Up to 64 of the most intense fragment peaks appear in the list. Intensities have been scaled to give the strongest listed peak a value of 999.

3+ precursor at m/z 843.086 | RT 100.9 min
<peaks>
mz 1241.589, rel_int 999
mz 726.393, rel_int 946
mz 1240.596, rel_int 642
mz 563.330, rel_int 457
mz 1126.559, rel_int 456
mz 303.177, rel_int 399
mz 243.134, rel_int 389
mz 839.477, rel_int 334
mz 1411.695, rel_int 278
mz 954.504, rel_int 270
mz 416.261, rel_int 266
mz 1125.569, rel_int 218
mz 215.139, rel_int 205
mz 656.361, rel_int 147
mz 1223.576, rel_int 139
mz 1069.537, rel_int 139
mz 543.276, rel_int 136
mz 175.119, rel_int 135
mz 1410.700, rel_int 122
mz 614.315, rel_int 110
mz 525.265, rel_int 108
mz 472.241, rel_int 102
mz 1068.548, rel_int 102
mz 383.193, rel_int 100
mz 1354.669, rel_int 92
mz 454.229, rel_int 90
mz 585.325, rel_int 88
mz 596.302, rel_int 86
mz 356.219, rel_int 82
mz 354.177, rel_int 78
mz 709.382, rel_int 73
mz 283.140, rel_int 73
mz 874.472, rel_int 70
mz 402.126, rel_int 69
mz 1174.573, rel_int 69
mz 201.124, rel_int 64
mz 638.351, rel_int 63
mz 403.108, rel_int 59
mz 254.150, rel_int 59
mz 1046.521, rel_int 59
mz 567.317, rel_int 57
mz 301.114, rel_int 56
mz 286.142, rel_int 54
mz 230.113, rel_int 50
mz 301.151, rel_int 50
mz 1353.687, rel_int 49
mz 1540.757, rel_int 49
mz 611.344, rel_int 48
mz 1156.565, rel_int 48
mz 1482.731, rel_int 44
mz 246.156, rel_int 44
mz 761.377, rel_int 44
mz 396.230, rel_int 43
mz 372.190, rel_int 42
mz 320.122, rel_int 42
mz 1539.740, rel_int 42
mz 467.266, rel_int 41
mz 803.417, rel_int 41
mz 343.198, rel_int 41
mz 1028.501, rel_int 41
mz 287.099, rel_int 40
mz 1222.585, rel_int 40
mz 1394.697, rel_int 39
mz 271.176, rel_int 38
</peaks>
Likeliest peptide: LELSAAAAFN[+0.9840]GAGIDGNDIYFLGAR
Assignment confidence: 0.95
PTMs: deamidation on N10
Chemical formula: C113H171N29O37
Monoisotopic mass: 2526.2391 Da
Protein match: Outer membrane porin (Pden_2763, A1B5Q3)
Residues: 253-277
Protein's organism: Paracoccus denitrificans
Stretches of unproven order: L1-E2, S4-A6, A8-F9, N10-G11
Interpreted peaks:
175.119	y1
246.156	y2
303.177	y3
416.261	y4
563.330	y5
726.393	y6
839.477	y7
954.504	y8
1068.548	y9
1125.569	y10
1240.596	y11
1353.687	y12
1410.700	y13
243.134	b2
356.219	b3
585.325	b6
656.361	b7
874.472	b9
1046.521	b11
1174.573	b13
1222.585	y11-H2O
1223.576	y11-NH3
761.377	y15-NH3++
567.317	b6-H2O
638.351	b7-H2O
709.382	b8-H2O
1028.501	b11-H2O
1156.565	b13-H2O
215.139	a2
201.124	int LS
230.113	int SAA
286.142	int GID
287.099	int DGN
301.114	int N[+0.9840]GAG
301.151	int SAAA
320.122	int FN[+0.9840]G
343.198	int LSAA
402.126	int DGND

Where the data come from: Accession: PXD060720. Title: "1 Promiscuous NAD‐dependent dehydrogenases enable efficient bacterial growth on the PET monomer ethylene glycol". Organism(s): Paracoccus denitrificans SD1. Conditions of this sample: material: cells. The digesting enzyme was trypsin. Acquisition: HCD on Orbitrap Exploris 480.